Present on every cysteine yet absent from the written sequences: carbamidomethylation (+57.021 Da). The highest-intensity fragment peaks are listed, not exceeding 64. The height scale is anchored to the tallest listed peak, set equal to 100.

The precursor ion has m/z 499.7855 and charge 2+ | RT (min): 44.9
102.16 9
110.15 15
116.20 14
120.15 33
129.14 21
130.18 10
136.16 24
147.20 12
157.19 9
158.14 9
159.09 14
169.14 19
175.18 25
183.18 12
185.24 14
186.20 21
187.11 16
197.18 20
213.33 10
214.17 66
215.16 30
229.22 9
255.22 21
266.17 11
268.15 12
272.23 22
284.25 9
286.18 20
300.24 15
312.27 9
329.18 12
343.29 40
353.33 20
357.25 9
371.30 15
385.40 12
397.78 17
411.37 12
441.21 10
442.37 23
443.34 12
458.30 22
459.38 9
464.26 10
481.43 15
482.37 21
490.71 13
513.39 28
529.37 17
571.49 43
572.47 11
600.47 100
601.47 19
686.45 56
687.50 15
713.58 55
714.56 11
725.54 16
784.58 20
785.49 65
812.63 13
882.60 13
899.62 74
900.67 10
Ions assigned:
- 157.19: y1-H2O
- 158.14: y1-NH3
- 159.09: a2
- 169.14: b2-H2O
- 175.18: y1
- 255.22: y2-NH3
- 272.23: y2
- 312.27: y3-NH3
- 329.18: y3
- 343.29: a4
- 353.33: b4-H2O
- 371.30: b4
- 442.37: y4
- 490.71: parent-H2O 2+
- 529.37: y5
- 725.54: y7
- 812.63: y8
- 899.62: y9
- 900.67: y9 M+1
Peptide matches:
1) VSSPVSIGPR, near certain, 99%
Mods: none | Monoisotopic mass: 997.5556 Da | Error: +0.8 ppm | Share of listed intensity explained: 28% | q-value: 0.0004 | From protein: Desiccation/radiation resistance protein DR_1769 (DR_1769, Q9RTJ3) | Position in protein: 65-74 | Stretches of unproven order: none

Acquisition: Proteins were subjected to digestion with trypsin. Fragmentation: HCD. MS2 resolution: low (0.5 m/z tolerance).